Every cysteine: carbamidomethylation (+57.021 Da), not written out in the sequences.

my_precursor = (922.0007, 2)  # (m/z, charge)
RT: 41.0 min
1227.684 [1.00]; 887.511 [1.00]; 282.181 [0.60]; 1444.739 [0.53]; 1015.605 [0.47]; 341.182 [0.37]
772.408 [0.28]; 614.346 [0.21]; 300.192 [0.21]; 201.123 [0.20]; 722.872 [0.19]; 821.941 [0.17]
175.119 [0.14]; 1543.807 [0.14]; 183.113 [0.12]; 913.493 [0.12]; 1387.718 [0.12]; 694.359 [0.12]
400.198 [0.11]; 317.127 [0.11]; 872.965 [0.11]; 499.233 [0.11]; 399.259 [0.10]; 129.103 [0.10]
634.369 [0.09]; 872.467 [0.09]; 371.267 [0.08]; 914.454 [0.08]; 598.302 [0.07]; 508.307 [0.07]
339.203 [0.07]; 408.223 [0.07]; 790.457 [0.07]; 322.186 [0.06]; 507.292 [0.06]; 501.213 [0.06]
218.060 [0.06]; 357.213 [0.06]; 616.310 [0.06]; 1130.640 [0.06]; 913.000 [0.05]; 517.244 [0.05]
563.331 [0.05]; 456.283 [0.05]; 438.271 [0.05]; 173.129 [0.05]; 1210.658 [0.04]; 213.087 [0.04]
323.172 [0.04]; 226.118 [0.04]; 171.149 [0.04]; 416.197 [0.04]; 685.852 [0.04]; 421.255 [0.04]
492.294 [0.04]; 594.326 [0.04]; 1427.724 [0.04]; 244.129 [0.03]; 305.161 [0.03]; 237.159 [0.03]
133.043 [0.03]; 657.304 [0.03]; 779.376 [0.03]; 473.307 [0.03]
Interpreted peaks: 175.119 [y1] | 322.186 [y2] | 421.255 [y3] | 492.294 [y4] | 563.331 [y5] | 634.369 [y6] | 790.457 [y8] | 887.511 [y9] | 1015.605 [y10] | 508.307 [y10++] | 1130.640 [y11] | 1227.684 [y12] | 614.346 [y12++] | 1387.718 [y13] | 694.359 [y13++] | 1444.739 [y14] | 722.872 [y14++] | 1543.807 [y15] | 772.408 [y15++] | 821.941 [y16++] | 872.467 [y17++] | 201.123 [b2] | 300.192 [b3] | 399.259 [b4] | 456.283 [b5] | 616.310 [b6] | 305.161 [y2-NH3] | 1210.658 [y12-NH3] | 685.852 [y13-NH3++] | 1427.724 [y14-NH3] | 183.113 [b2-H2O] | 282.181 [b3-H2O] | 438.271 [b5-H2O] | 598.302 [b6-H2O] | 173.129 [a2] | 371.267 [a4] | 913.000 [precursor-H2O++] | 913.493 [precursor-NH3++] | 213.087 [internal-PD] | 218.060 [internal-GC] | 244.129 [internal-DK] | 317.127 [internal-VGC] | 341.182 [internal-PDK] | 357.213 [internal-TVVG] | 416.197 [internal-VVGC] | 501.213 [internal-CPDK] | 594.326 [internal-PDKPGV] | 133.043 [imm C(cam)] | 872.965 [y17++ isotope]
Leading candidate: VTVVGCPDKPGVAAAVFR (confidence 0.99)
Chemical formula: C82H135N23O23S
Precursor mass error: +2.5 ppm
From protein: Aspartokinase (ask, Q0RT24)
Residues: 267-284
Organism: Frankia alni
Observed mass: 1841.987 Da
Order not shown by the fragments: G11-V12

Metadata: This one is from Frankia alni ACN14a. Recorded for this sample: strain: ACN14a. Peptides were produced with trypsin as the protease. MS/MS acquired on Q Exactive.